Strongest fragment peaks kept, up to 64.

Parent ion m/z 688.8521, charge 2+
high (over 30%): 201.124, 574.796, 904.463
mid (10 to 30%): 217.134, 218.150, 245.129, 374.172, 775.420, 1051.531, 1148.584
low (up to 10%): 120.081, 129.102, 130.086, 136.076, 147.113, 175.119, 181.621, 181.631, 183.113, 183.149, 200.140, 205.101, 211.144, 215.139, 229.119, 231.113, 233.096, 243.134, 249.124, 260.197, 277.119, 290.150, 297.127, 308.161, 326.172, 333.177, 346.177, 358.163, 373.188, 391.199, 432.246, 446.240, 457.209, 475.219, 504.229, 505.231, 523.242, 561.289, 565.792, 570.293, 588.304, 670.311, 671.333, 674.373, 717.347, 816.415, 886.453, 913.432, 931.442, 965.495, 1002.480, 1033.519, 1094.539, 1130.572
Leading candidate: DLPFETLEVDAK
Match probability: 99%
Competing matches: -
Elemental formula: C62H97N13O22
Bond coverage: 10 of 11
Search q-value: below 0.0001
Residues the ladder does not order: D1-L2
Assigned peaks: 120.081 imm. F | 129.102 y1-H2O | 130.086 y1-NH3 | 147.113 y1 | 183.149 int. LP-CO | 200.140 y2-H2O | 201.124 a2 | 211.144 int. LP | 215.139 int. TL | 217.134 int. PF-CO | 218.150 y2 | 229.119 b2 | 243.134 int. LE | 245.129 int. PF | 249.124 int. FE-CO | 277.119 int. FE | 308.161 b3-H2O | 326.172 b3 | 333.177 y3 | 374.172 int. PFE | 432.246 y4 | 475.219 int. PFET | 561.289 y5 | 565.792 y10-H2O++ | 574.796 y10++ | 588.304 int. PFETL | 674.373 y6 | 717.347 int. PFETLE | 775.420 y7 | 816.415 b7 | 886.453 y8-H2O | 904.463 y8 | 1033.519 y9-H2O | 1051.531 y9 | 1130.572 y10-H2O | 1148.584 y10

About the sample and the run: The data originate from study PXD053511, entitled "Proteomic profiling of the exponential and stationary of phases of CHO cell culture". Species sampled: Cricetulus griseus. Experimental condition: strain: CHO-K1GS (non-antibody producing); material: cell pellet; medium: CD FortiCHO with 4 mM L-glutamine; treatment: cycloheximide before harvest; dose: 100 µg/ml for 5 min; time: 96 h (exponential phase). Proteolysis was carried out with trypsin. The measurements used Orbitrap Eclipse as the mass spectrometer and HCD for fragmentation.